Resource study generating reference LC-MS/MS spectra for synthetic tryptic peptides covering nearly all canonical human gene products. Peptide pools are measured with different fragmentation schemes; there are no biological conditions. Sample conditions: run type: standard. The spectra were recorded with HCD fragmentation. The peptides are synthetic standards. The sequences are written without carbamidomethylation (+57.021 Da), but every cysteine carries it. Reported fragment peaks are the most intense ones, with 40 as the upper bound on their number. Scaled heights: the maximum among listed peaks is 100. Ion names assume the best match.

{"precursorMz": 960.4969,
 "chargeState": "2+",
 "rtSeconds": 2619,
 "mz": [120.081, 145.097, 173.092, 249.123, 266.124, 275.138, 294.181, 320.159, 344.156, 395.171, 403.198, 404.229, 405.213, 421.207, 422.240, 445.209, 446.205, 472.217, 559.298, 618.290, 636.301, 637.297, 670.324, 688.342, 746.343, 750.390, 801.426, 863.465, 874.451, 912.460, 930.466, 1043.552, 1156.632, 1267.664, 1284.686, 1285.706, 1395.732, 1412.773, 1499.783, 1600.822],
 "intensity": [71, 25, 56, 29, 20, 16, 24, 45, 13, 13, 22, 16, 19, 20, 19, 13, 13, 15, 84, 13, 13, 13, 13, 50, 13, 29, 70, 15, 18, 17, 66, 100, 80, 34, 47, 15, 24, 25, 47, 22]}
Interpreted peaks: 294.181: y2, 422.240: y3, 559.298: y4, 688.342: y5, 801.426: y6, 930.466: y7, 1043.552: y8, 1156.632: y9, 1284.686: y10, 1499.783: y12, 750.390: y12++, 1600.822: y13, 874.451: y14++, 173.092: b2, 320.159: b3, 421.207: b4, 636.301: b6, 404.229: y3-H2O, 405.213: y3-NH3, 670.324: y5-H2O, 912.460: y7-H2O, 1267.664: y10-NH3, 1395.732: y11-NH3, 403.198: b4-H2O, 618.290: b6-H2O, 746.343: b7-H2O, 145.097: a2, 249.123: internal FT, 266.124: internal HQ, 344.156: internal SQQ, 120.081: imm(F)
Candidates, best first: {"TAFTSQQLLELEHQFK": "confident"}
PTMs: none; Chemical formula: C87H134N22O27; Theoretical neutral mass: 1918.9789 Da; Backbone bonds with an ion: 12 of 15; Precursor neutral mass: 1918.979 Da; Stretches of unproven order: T1-A2, S5-Q6, F15-K16